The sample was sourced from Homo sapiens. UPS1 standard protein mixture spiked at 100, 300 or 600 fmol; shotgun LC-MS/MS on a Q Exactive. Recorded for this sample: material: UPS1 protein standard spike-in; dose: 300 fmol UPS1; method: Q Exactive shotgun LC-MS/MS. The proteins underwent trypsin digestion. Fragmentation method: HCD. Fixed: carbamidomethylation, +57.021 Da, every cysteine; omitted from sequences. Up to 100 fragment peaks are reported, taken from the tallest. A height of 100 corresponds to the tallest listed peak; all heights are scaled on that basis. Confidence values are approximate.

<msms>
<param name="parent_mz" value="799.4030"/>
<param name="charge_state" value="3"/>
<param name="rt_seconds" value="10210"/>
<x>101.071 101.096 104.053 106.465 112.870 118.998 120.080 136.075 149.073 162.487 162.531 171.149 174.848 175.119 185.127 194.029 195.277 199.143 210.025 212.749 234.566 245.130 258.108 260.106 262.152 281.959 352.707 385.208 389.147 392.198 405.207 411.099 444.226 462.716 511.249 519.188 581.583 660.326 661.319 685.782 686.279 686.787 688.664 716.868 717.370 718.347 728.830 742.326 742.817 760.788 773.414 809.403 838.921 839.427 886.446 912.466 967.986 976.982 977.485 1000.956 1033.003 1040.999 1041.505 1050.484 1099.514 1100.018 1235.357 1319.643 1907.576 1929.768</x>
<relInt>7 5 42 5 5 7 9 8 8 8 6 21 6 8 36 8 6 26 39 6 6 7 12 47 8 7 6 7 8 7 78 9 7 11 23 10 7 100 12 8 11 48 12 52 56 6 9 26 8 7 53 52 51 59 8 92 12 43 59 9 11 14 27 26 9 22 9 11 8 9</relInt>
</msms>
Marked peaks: 101.071 imm Q, 104.053 imm M, 120.080 imm F, 175.119 y_1+, 185.127 b_2+, 245.130 internal MI, 258.108 internal QE, 260.106 internal MQ, 389.147 internal MQE, 392.198 internal FMI, 405.207 y_6++, 444.226 b_4+, 462.716 y_7++, 511.249 internal PVGAAN[+0.9840], 660.326 y_12++, 716.868 y_13++, 717.370 y_13++ iso1, 773.414 y_14++, 809.403 y_6+, 838.921 y_15++, 839.427 y_15++ iso1, 912.466 y_16++, 967.986 y_17-H2O++, 976.982 y_17++, 977.485 y_17++ iso1, 1040.999 y_18++, 1041.505 y_18++ iso1, 1319.643 y_12+
Assignment: LAMQEFMILPVGAAN[+0.9840]FREAMR
Reliability: 0.99
Chemical formula: C106H170N28O29S3; Theoretical neutral mass: 2395.1851 Da; Mass error: +0.9 ppm; Protein match: Alpha-enolase (ENO1, P06733); Location: 163-183; Species: Homo sapiens; Observed mass: 2395.187 Da